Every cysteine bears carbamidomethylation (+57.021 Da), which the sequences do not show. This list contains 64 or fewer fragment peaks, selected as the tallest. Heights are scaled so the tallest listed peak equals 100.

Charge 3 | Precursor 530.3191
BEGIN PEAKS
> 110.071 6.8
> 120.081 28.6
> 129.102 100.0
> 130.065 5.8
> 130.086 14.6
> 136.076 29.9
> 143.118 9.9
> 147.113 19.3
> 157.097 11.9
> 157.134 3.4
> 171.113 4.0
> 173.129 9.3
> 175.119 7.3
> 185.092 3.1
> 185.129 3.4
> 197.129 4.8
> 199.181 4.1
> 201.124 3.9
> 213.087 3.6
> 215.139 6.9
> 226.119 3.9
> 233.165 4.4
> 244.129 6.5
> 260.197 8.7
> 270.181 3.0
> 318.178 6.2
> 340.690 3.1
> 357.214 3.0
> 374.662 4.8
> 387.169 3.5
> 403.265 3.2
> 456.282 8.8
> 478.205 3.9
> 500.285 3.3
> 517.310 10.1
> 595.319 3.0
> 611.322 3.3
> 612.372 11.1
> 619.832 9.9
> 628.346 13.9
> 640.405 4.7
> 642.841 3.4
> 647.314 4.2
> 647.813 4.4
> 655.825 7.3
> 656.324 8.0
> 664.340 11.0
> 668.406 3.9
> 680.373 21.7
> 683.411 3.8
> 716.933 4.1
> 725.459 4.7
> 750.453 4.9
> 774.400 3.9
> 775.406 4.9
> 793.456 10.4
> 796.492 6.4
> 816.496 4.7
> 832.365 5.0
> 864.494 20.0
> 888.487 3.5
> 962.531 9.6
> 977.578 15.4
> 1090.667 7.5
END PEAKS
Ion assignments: 147.11 is y(1) +K; 403.27 is y(3) +QK; 517.31 is y(4) +N; 680.37 is y(5) +Y; 340.69 is y(5)^2; 793.46 is y(6) +L; 864.49 is y(7) +A; 977.58 is y(8) +I; 1090.67 is y(9) +L; 716.93 is y(12)^2 +VDK; 157.10 is b(2) +GV; 612.37 is b(6); 725.46 is b(7) +I; 796.49 is b(8) +A; 130.09 is y(1)-17; 500.29 is y(4)-17; 129.10 is a(2); 157.13 is IA-28 internal; 185.13 is IA internal; 244.13 is DK internal; 357.21 is DKL internal; 456.28 is VDKL internal; 136.08 is immonium Y
Interpretation: GVVDKLIALYNQKK
Chance of being right: 99%
Modified residues: none
Monoisotopic mass: 1587.9348 Da
Mass error: +0.4 ppm
Share of listed intensity explained: 56%
Cleavages seen: 9 of 13
Protein match: Vesicle amine transport 1 like (VAT1L, F6RA71)
Protein positions: 434-447
Neutral mass: 1587.935 Da
Order not fixed by the main ion series: G1-V2, V3-K5, Q12-K13

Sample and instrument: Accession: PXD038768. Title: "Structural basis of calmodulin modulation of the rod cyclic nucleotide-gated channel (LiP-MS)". This one is from Bos taurus. Enzyme used for proteolysis: trypsin. The measurements used Orbitrap Exploris 480 as the mass spectrometer and HCD for fragmentation.